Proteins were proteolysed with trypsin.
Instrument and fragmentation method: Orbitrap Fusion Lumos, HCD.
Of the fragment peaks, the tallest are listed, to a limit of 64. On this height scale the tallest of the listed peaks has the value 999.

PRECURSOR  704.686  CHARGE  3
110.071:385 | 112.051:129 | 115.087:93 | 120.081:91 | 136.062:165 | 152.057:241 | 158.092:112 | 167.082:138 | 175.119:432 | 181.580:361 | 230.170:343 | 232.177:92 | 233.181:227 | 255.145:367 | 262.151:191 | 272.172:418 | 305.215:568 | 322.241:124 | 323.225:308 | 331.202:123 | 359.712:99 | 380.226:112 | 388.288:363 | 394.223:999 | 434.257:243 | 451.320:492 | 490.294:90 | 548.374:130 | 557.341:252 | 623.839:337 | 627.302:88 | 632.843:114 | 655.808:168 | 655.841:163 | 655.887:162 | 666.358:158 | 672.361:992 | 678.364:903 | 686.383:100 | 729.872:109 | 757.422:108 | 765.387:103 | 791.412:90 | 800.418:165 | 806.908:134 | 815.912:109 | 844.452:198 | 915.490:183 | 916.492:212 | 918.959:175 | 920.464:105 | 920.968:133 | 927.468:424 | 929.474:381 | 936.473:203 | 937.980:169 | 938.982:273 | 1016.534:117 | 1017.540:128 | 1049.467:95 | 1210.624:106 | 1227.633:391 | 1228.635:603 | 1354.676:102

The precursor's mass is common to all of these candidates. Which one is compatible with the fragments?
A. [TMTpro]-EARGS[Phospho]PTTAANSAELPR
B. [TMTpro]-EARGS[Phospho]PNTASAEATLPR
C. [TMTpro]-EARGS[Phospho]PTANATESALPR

Pick B, [TMTpro]-EARGS[Phospho]PNTASAEATLPR.

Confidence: very high, 99%
Interpreted peaks:
y1: 175.119
y2: 272.172
y5: 557.341
y6: 686.383
y7: 757.422
y8: 844.452
y9: 915.490
y10: 1016.534
y12: 1227.633
b1: 434.257
b3^2: 331.202
b4^2: 359.712
y1-17: 158.092
y2-17: 255.145
b5-98^2: 394.223
cleaved tag: 305.215
y9 M+1: 916.492
y10 M+1: 1017.540